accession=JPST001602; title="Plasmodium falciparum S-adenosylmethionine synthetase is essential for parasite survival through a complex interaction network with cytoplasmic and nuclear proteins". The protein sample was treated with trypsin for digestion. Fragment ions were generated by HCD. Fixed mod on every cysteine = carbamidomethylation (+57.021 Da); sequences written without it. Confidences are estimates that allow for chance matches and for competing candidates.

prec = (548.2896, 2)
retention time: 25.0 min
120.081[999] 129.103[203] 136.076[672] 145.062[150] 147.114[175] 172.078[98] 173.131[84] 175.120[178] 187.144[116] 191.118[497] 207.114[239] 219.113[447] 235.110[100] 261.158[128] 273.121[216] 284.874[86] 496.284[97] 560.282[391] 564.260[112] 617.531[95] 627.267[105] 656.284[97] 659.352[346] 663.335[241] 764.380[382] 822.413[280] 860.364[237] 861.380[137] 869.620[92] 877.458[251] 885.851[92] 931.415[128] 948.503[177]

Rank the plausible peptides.
* FALTVDSTNK (0.99)

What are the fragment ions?
mz,ion
120.081,F immonium
191.118,a2+
219.113,b2+
764.380,y7+
877.458,y8+
663.335,y6+
129.103,y1-H2O+
948.503,y9+
147.114,y1+
261.158,y2+
564.260,y5+

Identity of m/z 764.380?
Ion y7+ is the peak at m/z 764.380: the last 7 residues (TVDSTNK), charge 1+.

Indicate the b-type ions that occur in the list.
b2.

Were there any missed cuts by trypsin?
None present.